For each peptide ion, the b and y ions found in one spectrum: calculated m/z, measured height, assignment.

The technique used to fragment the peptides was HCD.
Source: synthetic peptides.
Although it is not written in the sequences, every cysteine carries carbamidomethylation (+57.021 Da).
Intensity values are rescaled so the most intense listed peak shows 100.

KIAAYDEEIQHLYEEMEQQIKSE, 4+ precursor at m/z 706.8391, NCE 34
m/z 148.0604 intensidad 30.93 <y1>;
m/z 235.0925 intensidad 47.29 <y2>;
m/z 242.1863 intensidad 41.83 <b2>;
m/z 302.6687 intensidad 3.64 <y5++>;
m/z 313.2234 intensidad 9.09 <b3>;
m/z 363.1874 intensidad 100.00 <y3>;
m/z 366.6980 intensidad 7.28 <y6++>;
m/z 384.2605 intensidad 10.91 <b4>;
m/z 476.2715 intensidad 43.65 <y4>;
m/z 547.3239 intensidad 7.28 <b5>;
m/z 604.3301 intensidad 25.47 <y5>;
m/z 649.8224 intensidad 34.55 <b11++>;
m/z 662.3508 intensidad 10.91 <b6>;
m/z 706.3644 intensidad 34.55 <b12++>;
m/z 732.3887 intensidad 16.37 <y6>;
m/z 787.8961 intensidad 21.83 <b13++>;
m/z 791.3934 intensidad 5.46 <b7>;
m/z 852.4174 intensidad 32.75 <b14++>;
m/z 861.4312 intensidad 9.09 <y7>;
m/z 916.9387 intensidad 60.04 <b15++>;
m/z 920.4360 intensidad 7.28 <b8>;
m/z 982.4589 intensidad 12.73 <b16++>;
m/z 1033.5200 intensidad 5.46 <b9>;
m/z 1046.9802 intensidad 7.28 <b17++>;
m/z 1111.0095 intensidad 3.64 <b18++>;
m/z 1161.5786 intensidad 7.28 <b10>

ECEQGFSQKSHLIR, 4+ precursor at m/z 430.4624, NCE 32
m/z 175.1190 intensidad 22.00 <y1>;
m/z 201.1472 intensidad 1.00 <y3++>;
m/z 269.6766 intensidad 12.00 <y4++>;
m/z 288.2030 intensidad 24.00 <y2>;
m/z 290.0805 intensidad 9.00 <b2>;
m/z 313.1927 intensidad 11.00 <y5++>;
m/z 323.5261 intensidad 11.00 <y8+++>;
m/z 372.5489 intensidad 12.00 <y9+++>;
m/z 377.2401 intensidad 22.00 <y6++>;
m/z 391.5560 intensidad 18.01 <y10+++>;
m/z 401.2871 intensidad 37.99 <y3>;
m/z 419.1231 intensidad 3.00 <b3>;
m/z 441.2694 intensidad 7.00 <y7++>;
m/z 484.7854 intensidad 100.00 <y8++>;
m/z 538.3460 intensidad 32.01 <y4>;
m/z 558.3196 intensidad 15.00 <y9++>;
m/z 586.8304 intensidad 40.99 <y10++>;
m/z 604.2031 intensidad 4.00 <b5>;
m/z 625.3780 intensidad 64.99 <y5>;
m/z 650.8597 intensidad 4.00 <y11++>;
m/z 753.4730 intensidad 37.99 <y6>;
m/z 881.5316 intensidad 5.00 <y7>;
m/z 968.5636 intensidad 5.00 <y8>

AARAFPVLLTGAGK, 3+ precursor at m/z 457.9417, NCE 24
m/z 204.1343 intensidad 7.00 <y2>;
m/z 259.1477 intensidad 5.00 <b5++>;
m/z 273.6659 intensidad 3.00 <y6++>;
m/z 275.1714 intensidad 4.00 <y3>;
m/z 307.6741 intensidad 100.00 <b6++>;
m/z 330.2080 intensidad 5.00 <y7++>;
m/z 332.1928 intensidad 22.00 <y4>;
m/z 357.2083 intensidad 15.00 <b7++>;
m/z 413.7503 intensidad 14.00 <b8++>;
m/z 428.2686 intensidad 5.00 <y9++>;
m/z 433.2405 intensidad 54.00 <y5>;
m/z 470.2924 intensidad 3.00 <b9++>;
m/z 517.2881 intensidad 41.99 <b5>;
m/z 520.8162 intensidad 2.00 <b10++>;
m/z 546.3246 intensidad 62.01 <y6>;
m/z 659.4086 intensidad 72.02 <y7>;
m/z 713.4093 intensidad 68.02 <b7>;
m/z 758.4771 intensidad 6.00 <y8>;
m/z 826.4934 intensidad 35.01 <b8>;
m/z 855.5298 intensidad 3.00 <y9>;
m/z 939.5775 intensidad 2.00 <b9>

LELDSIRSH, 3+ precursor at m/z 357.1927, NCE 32
m/z 156.0768 intensidad 29.00 <y1>;
m/z 243.1088 intensidad 12.00 <y2>;
m/z 243.1339 intensidad 9.00 <b2>;
m/z 256.6506 intensidad 1.00 <y4++>;
m/z 300.1666 intensidad 18.99 <y5++>;
m/z 357.6801 intensidad 14.00 <y6++>;
m/z 399.2099 intensidad 23.00 <y3>;
m/z 414.2221 intensidad 6.00 <y7++>;
m/z 512.2939 intensidad 18.99 <y4>;
m/z 599.3260 intensidad 68.99 <y5>;
m/z 714.3529 intensidad 100.00 <y6>;
m/z 827.4370 intensidad 4.00 <y7>

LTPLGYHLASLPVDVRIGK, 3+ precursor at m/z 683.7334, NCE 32
m/z 147.1128 intensidad 2.00 <y1>;
m/z 204.1343 intensidad 1.00 <y2>;
m/z 215.1390 intensidad 32.01 <b2>;
m/z 286.6976 intensidad 4.00 <y5++>;
m/z 312.1918 intensidad 1.00 <b3>;
m/z 442.2716 intensidad 79.98 <y8++>;
m/z 473.3195 intensidad 5.00 <y4>;
m/z 498.8137 intensidad 4.00 <y9++>;
m/z 572.3879 intensidad 48.00 <y5>;
m/z 687.4148 intensidad 35.01 <y6>;
m/z 702.9197 intensidad 9.00 <y13++>;
m/z 784.4514 intensidad 4.00 <y14++>;
m/z 786.4832 intensidad 16.00 <y7>;
m/z 812.9621 intensidad 16.00 <y15++>;
m/z 869.5042 intensidad 10.00 <y16++>;
m/z 883.5359 intensidad 100.00 <y8>;
m/z 918.0305 intensidad 74.02 <y17++>;
m/z 966.5407 intensidad 2.00 <b9>;
m/z 968.5544 intensidad 4.00 <y18++>;
m/z 996.6201 intensidad 6.00 <y9>;
m/z 1053.5728 intensidad 5.00 <b10>;
m/z 1083.6521 intensidad 13.00 <y10>;
m/z 1154.6892 intensidad 15.00 <y11>;
m/z 1166.6569 intensidad 4.00 <b11>;
m/z 1267.7732 intensidad 8.00 <y12>

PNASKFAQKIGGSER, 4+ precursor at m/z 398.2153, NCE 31
m/z 175.1190 intensidad 14.00 <y1>;
m/z 212.1030 intensidad 18.01 <b2>;
m/z 283.1401 intensidad 12.00 <b3>;
m/z 304.1616 intensidad 3.00 <y2>;
m/z 309.6639 intensidad 3.00 <y6++>;
m/z 323.1714 intensidad 2.00 <b6++>;
m/z 358.6899 intensidad 1.00 <b7++>;
m/z 362.5416 intensidad 1.00 <b10+++>;
m/z 364.8647 intensidad 2.00 <y10+++>;
m/z 370.1721 intensidad 6.00 <b4>;
m/z 373.7114 intensidad 11.00 <y7++>;
m/z 391.1936 intensidad 6.00 <y3>;
m/z 407.5630 intensidad 2.00 <y11+++>;
m/z 436.5737 intensidad 3.00 <y12+++>;
m/z 437.7407 intensidad 4.00 <y8++>;
m/z 448.2150 intensidad 13.00 <y4>;
m/z 460.2528 intensidad 7.00 <y13+++>;
m/z 473.2592 intensidad 17.00 <y9++>;
m/z 486.7667 intensidad 2.00 <b9++>;
m/z 498.2671 intensidad 10.00 <b5>;
m/z 505.2365 intensidad 100.00 <y5>;
m/z 546.7935 intensidad 17.00 <y10++>;
m/z 610.8409 intensidad 4.00 <y11++>;
m/z 618.3206 intensidad 33.01 <y6>;
m/z 654.3569 intensidad 8.00 <y12++>;
m/z 689.8755 intensidad 2.00 <y13++>;
m/z 746.4155 intensidad 11.00 <y7>;
m/z 874.4741 intensidad 2.00 <y8>;
m/z 945.5112 intensidad 2.00 <y9>

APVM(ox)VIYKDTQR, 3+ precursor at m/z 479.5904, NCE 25
m/z 169.0972 intensidad 18.51 <b2>;
m/z 324.1772 intensidad 7.41 <y5++>;
m/z 404.2252 intensidad 11.11 <y3>;
m/z 405.7089 intensidad 7.41 <y6++>;
m/z 462.2509 intensidad 3.70 <y7++>;
m/z 511.7851 intensidad 7.41 <y8++>;
m/z 514.2694 intensidad 3.70 <b5>;
m/z 517.2729 intensidad 3.70 <b9++>;
m/z 519.2521 intensidad 25.93 <y4>;
m/z 585.3028 intensidad 44.44 <y9++>;
m/z 627.3535 intensidad 7.41 <b6>;
m/z 634.8370 intensidad 100.00 <y10++>;
m/z 647.3471 intensidad 11.11 <y5>;
m/z 683.3634 intensidad 70.34 <y11++>;
m/z 810.4105 intensidad 11.11 <y6>

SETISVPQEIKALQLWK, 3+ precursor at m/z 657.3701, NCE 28
m/z 147.1128 intensidad 3.00 <y1>;
m/z 217.0819 intensidad 33.01 <b2>;
m/z 318.1296 intensidad 18.01 <b3>;
m/z 333.1921 intensidad 5.00 <y2>;
m/z 431.2137 intensidad 2.00 <b4>;
m/z 446.2762 intensidad 2.00 <y3>;
m/z 677.3981 intensidad 100.00 <y11++>;
m/z 726.9323 intensidad 15.00 <y12++>;
m/z 758.4559 intensidad 3.00 <y6>;
m/z 770.4483 intensidad 75.00 <y13++>;
m/z 826.9904 intensidad 24.00 <y14++>;
m/z 877.5142 intensidad 47.00 <y15++>;
m/z 886.5509 intensidad 4.00 <y7>;
m/z 999.6349 intensidad 2.00 <y8>;
m/z 1128.6776 intensidad 2.00 <y9>;
m/z 1353.7889 intensidad 10.00 <y11>

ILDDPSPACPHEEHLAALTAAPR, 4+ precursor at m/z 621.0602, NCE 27
m/z 227.1754 intensidad 100.00 <b2>;
m/z 342.2024 intensidad 10.00 <b3>;
m/z 343.2088 intensidad 6.67 <y3>;
m/z 414.2459 intensidad 10.00 <y4>;
m/z 457.2293 intensidad 13.33 <b4>;
m/z 515.2936 intensidad 20.00 <y5>;
m/z 554.2820 intensidad 3.33 <b5>;
m/z 614.3090 intensidad 46.66 <y17+++>;
m/z 628.3777 intensidad 6.67 <y6>;
m/z 643.3196 intensidad 10.00 <y18+++>;
m/z 675.6705 intensidad 89.99 <y19+++>;
m/z 699.4148 intensidad 13.33 <y7>;
m/z 714.0129 intensidad 16.66 <y20+++>;
m/z 752.3552 intensidad 23.33 <y21+++>;
m/z 756.8995 intensidad 20.00 <y14++>;
m/z 770.4519 intensidad 13.33 <y8>;
m/z 790.0499 intensidad 10.00 <y22+++>;
m/z 799.8488 intensidad 3.33 <b14++>;
m/z 836.9149 intensidad 6.67 <y15++>;
m/z 872.4334 intensidad 6.67 <y16++>;
m/z 920.9598 intensidad 46.66 <y17++>;
m/z 927.4280 intensidad 3.33 <b17++>;
m/z 964.4758 intensidad 13.33 <y18++>;
m/z 1013.0022 intensidad 10.00 <y19++>

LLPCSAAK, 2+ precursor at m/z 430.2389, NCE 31
m/z 147.1128 intensidad 6.00 <y1>;
m/z 218.1499 intensidad 3.00 <y2>;
m/z 227.1754 intensidad 12.00 <b2>;
m/z 289.1870 intensidad 4.00 <y3>;
m/z 317.1549 intensidad 68.99 <y6++>;
m/z 376.2191 intensidad 18.99 <y4>;
m/z 536.2497 intensidad 23.00 <y5>;
m/z 633.3025 intensidad 100.00 <y6>;
m/z 746.3865 intensidad 2.00 <y7>

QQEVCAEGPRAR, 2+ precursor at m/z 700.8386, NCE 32
m/z 175.1190 intensidad 66.02 <y1>;
m/z 246.1561 intensidad 18.01 <y2>;
m/z 257.1244 intensidad 23.00 <b2>;
m/z 386.1670 intensidad 24.00 <b3>;
m/z 485.2354 intensidad 10.00 <b4>;
m/z 499.3099 intensidad 8.00 <y4>;
m/z 508.2587 intensidad 71.00 <y9++>;
m/z 556.3314 intensidad 100.00 <y5>;
m/z 572.7800 intensidad 26.00 <y10++>;
m/z 613.7828 intensidad 23.00 <b11++>;
m/z 636.8093 intensidad 32.01 <y11++>;
m/z 685.3740 intensidad 7.00 <y6>;
m/z 756.4111 intensidad 23.00 <y7>;
m/z 845.3458 intensidad 16.00 <b7>;
m/z 916.4418 intensidad 35.01 <y8>;
m/z 1015.5102 intensidad 18.99 <y9>;
m/z 1144.5527 intensidad 21.00 <y10>;
m/z 1226.5582 intensidad 18.99 <b11>

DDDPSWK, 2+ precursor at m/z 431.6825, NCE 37
m/z 147.1128 intensidad 36.01 <y1>;
m/z 231.0612 intensidad 64.99 <b2>;
m/z 259.1421 intensidad 17.00 <y4++>;
m/z 333.1921 intensidad 64.01 <y2>;
m/z 346.0881 intensidad 7.00 <b3>;
m/z 420.2242 intensidad 45.00 <y3>;
m/z 517.2769 intensidad 100.00 <y4>;
m/z 632.3038 intensidad 7.00 <y5>;
m/z 747.3308 intensidad 3.00 <y6>